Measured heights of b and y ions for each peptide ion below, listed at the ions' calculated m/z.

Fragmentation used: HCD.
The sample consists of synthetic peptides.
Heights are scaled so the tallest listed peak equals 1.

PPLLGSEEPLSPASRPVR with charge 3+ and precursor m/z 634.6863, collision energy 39
[175.119, 0.48] [y1]|[195.113, 0.14] [b2]|[307.690, 0.02] [y5^2]|[308.197, 0.27] [b3]|[371.240, 0.26] [y3]|[391.735, 0.14] [y7^2]|[421.281, 0.12] [b4]|[435.251, 0.13] [y8^2]|
[478.302, 0.02] [b5]|[491.793, 0.02] [y9^2]|[527.341, 0.02] [y4]|[540.320, 0.93] [y10^2]|[565.334, 0.02] [b6]|[604.841, 0.31] [y11^2]|[614.373, 0.02] [y5]|[669.362, 0.14] [y12^2]|
[685.410, 0.02] [y6]|[694.377, 0.09] [b7]|[712.878, 0.18] [y13^2]|[741.389, 1.00] [y14^2]|[782.463, 0.18] [y7]|[797.931, 0.94] [y15^2]|[823.420, 0.23] [b8]|[854.473, 0.43] [y16^2]|
[869.495, 0.08] [y8]|[902.999, 0.32] [y17^2]|[982.579, 0.05] [y9]|[1079.632, 0.15] [y10]|[1208.675, 0.02] [y11]|[1337.717, 0.01] [y12]|[1481.771, 0.02] [y14]

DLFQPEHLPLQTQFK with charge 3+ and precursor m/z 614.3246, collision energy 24
[229.118, 0.24] [b2]|[294.181, 0.02] [y2]|[376.187, 0.09] [b3]|[431.245, 0.06] [y7^2]|[504.245, 0.04] [b4]|[523.287, 0.03] [y4]|[556.317, 0.05] [y9^2]|[620.838, 0.01] [y10^2]|
[651.346, 0.04] [y5]|[669.364, 1.00] [y11^2]|[733.394, 0.14] [y12^2]|[764.430, 0.02] [y6]|[806.928, 0.76] [y13^2]|[861.483, 0.18] [y7]|[863.470, 0.01] [y14^2]|[867.400, 0.01] [b7]|
[974.567, 0.03] [y8]|[980.484, 0.02] [b8]|[1337.721, 0.02] [y11]

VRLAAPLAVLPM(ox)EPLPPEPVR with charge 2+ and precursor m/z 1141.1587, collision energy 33
[175.119, 0.39] [y1]|[256.177, 0.18] [b2]|[371.240, 0.65] [y3]|[511.335, 0.20] [b5]|[597.336, 0.07] [y5]|[694.388, 0.38] [y6]|[792.509, 0.16] [b8]|[891.577, 0.13] [b9]|
[904.525, 1.00] [y8]|[1004.661, 0.37] [b10]|[1033.568, 0.07] [y9]|[1277.656, 0.17] [y11]|[1377.792, 0.09] [b13]|[1390.740, 0.07] [y12]|[1489.808, 0.12] [y13]|[1587.929, 0.10] [b15]|
[1770.982, 0.11] [y16]

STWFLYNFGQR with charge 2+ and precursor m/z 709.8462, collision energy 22
[175.119, 0.06] [y1]|[189.087, 0.06] [b2]|[303.178, 0.05] [y2]|[360.199, 0.18] [y3]|[375.166, 0.25] [b3]|[507.267, 0.15] [y4]|[522.235, 0.27] [b4]|[522.767, 0.02] [y8^2]|
[615.806, 0.64] [y9^2]|[621.310, 0.39] [y5]|[635.319, 0.22] [b5]|[666.330, 0.02] [y10^2]|[784.374, 1.00] [y6]|[798.382, 0.07] [b6]|[897.458, 0.64] [y7]|[912.425, 0.04] [b7]|
[1044.526, 0.65] [y8]|[1059.493, 0.06] [b8]|[1230.605, 0.11] [y9]

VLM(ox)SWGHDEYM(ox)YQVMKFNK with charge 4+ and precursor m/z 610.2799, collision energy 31
[147.113, 0.52] [y1]|[213.160, 1.00] [b2]|[261.156, 0.41] [y2]|[408.224, 0.48] [y3]|[447.227, 0.05] [b4]|[447.747, 0.06] [y7^2]|[529.279, 0.09] [y8^2]|[536.319, 0.35] [y4]|
[617.763, 0.06] [b10^2]|[667.360, 0.44] [y5]|[677.632, 0.27] [b16^3]|[691.281, 0.08] [b11^2]|[693.641, 0.28] [y16^3]|[742.653, 0.55] [y17^3]|[766.428, 0.44] [y6]|[780.348, 0.31] [y18^3]|
[806.363, 0.09] [y12^2]|[874.892, 0.15] [y13^2]|[894.487, 0.19] [y7]|[903.403, 0.11] [y14^2]|[1039.959, 0.12] [y16^2]|[1057.550, 0.12] [y8]

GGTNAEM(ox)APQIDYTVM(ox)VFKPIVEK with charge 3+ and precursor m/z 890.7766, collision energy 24
[147.113, 0.03] [y1]|[216.098, 0.03] [b3]|[276.155, 0.02] [y2]|[330.141, 0.02] [b4]|[375.224, 0.02] [y3]|[401.178, 0.10] [b5]|[530.221, 0.04] [b6]|[553.818, 0.03] [y9^2]|
[585.361, 0.07] [y5]|[653.876, 0.01] [y11^2]|[677.256, 0.04] [b7]|[713.456, 0.04] [y6]|[735.407, 0.04] [y12^2]|[748.293, 0.10] [b8]|[792.921, 0.04] [y13^2]|[849.463, 0.03] [y14^2]|
[860.524, 0.04] [y7]|[913.492, 0.01] [y15^2]|[959.592, 0.02] [y8]|[962.018, 1.00] [y16^2]|[997.537, 0.35] [y17^2]|[1071.055, 0.30] [y18^2]|[1086.488, 0.01] [b11]|[1106.628, 0.05] [y9]|
[1135.576, 0.32] [y19^2]|[1171.095, 0.12] [y20^2]|[1198.087, 0.01] [b22^2]|[1205.696, 0.01] [y10]|[1228.116, 0.02] [y21^2]|[1306.744, 0.02] [y11]|[1469.807, 0.01] [y12]|[1584.834, 0.01] [y13]

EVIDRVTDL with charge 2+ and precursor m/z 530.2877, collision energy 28
[132.102, 0.21] [y1]|[229.118, 0.29] [b2]|[247.129, 0.29] [y2]|[348.177, 0.06] [y3]|[407.227, 0.02] [b7^2]|[416.232, 0.09] [y7^2]|[603.346, 0.11] [y5]|[613.330, 0.03] [b5]|
[712.399, 0.05] [b6]|[718.373, 0.58] [y6]|[813.446, 0.11] [b7]|[831.457, 1.00] [y7]|[928.473, 0.11] [b8]|[930.525, 0.02] [y8]